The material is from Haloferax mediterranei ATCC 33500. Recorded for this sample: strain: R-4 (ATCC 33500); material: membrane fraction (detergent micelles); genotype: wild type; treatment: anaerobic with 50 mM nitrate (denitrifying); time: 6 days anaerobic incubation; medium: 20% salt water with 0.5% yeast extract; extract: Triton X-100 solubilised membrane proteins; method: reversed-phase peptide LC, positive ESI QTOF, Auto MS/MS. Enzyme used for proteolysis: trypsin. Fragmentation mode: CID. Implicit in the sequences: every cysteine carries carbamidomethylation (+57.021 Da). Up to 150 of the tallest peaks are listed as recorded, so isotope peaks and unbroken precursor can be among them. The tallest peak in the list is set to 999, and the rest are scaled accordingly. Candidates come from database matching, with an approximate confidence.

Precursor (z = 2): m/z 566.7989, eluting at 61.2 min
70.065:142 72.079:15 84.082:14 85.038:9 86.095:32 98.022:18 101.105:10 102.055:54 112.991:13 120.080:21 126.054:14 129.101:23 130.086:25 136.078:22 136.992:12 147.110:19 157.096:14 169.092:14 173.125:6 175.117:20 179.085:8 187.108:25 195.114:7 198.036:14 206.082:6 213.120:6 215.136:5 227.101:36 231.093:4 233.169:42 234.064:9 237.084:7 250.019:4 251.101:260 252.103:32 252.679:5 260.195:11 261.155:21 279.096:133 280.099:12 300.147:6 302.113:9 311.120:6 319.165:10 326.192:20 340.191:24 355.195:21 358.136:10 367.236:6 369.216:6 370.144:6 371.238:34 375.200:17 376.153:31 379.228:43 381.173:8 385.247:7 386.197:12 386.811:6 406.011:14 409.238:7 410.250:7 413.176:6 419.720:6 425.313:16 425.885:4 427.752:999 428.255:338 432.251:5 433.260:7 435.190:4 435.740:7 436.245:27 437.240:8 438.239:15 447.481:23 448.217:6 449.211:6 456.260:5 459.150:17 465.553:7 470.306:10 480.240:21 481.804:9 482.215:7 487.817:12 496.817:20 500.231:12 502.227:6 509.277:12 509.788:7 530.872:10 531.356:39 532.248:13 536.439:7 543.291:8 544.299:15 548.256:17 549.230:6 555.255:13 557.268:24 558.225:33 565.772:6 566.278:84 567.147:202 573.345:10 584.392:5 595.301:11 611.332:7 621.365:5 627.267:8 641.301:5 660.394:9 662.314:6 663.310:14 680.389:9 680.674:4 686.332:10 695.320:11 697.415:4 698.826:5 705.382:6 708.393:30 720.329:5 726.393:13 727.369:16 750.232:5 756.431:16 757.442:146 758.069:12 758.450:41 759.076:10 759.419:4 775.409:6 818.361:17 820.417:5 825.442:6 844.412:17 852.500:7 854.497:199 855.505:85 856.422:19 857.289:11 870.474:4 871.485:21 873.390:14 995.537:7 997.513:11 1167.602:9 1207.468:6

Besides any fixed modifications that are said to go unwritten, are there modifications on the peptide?
No modification to report.

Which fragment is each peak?
y1 at 147.110, y2 at 260.195, y5 at 531.356, y6 at 660.394, y7 at 757.442, y7²⁺ at 379.228, y8 at 854.497, y8²⁺ at 427.752, y9²⁺ at 509.277, b2 at 279.096, b3 at 376.153, b8 at 873.390, y1-H2O at 129.101, y1-NH3 at 130.086, b3-H2O at 358.136, a2 at 251.101, internal-PP at 195.114, internal-PE at 227.101, internal-PPEL at 437.240, imm P at 70.065, imm L/I at 86.095, imm E at 102.055, imm Y at 136.078, a2 iso1 at 252.103, b2 iso1 at 280.099, y8²⁺ iso1 at 428.255, y7 iso1 at 758.450, y8 iso1 at 855.505

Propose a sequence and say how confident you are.
DYPPELSALK (confident)